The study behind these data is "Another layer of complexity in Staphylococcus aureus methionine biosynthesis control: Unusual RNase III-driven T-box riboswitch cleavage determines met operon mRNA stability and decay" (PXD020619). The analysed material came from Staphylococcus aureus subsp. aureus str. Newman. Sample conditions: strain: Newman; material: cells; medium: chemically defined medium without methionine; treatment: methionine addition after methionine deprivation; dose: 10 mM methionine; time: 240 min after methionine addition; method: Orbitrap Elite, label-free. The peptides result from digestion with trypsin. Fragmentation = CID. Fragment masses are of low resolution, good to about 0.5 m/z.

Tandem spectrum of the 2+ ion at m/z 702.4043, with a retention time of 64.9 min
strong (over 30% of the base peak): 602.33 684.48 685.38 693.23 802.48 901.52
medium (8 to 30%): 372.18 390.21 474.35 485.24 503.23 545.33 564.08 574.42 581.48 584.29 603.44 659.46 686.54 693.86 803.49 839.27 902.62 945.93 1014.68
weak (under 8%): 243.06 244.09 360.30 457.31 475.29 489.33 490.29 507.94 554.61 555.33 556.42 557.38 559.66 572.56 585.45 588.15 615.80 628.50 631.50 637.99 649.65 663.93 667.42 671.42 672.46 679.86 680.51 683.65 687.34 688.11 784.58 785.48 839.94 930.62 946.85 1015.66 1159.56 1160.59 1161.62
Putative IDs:
1. EIFLVVTGANK[Carbamidomethyl]R, probability 45%
2. EIFIVVTGANK[Carbamidomethyl]R, probability 45%
Leucine and isoleucine cannot be told apart here.
Observed mass: 1402.794 Da
Explained peaks for the first candidate: 243.06 b2 | 360.30 y2 | 372.18 b3-18 | 390.21 b3 | 457.31 y3-17 | 474.35 y3 | 485.24 b4-18 | 503.23 b4 | 507.94 y9^2 | 545.33 y4 | 574.42 a5 | 581.48 y10^2 | 584.29 y5-18 or b5-18 | 602.33 y5 or b5 | 637.99 y11^2 | 685.38 y6-18 | 686.54 y6-18 iso1 | 693.23 prec-18^2 | 802.48 y7 | 803.49 y7 iso1 | 901.52 y8 | 902.62 y8 iso1 | 930.62 b9 | 1014.68 y9 | 1015.66 y9 iso1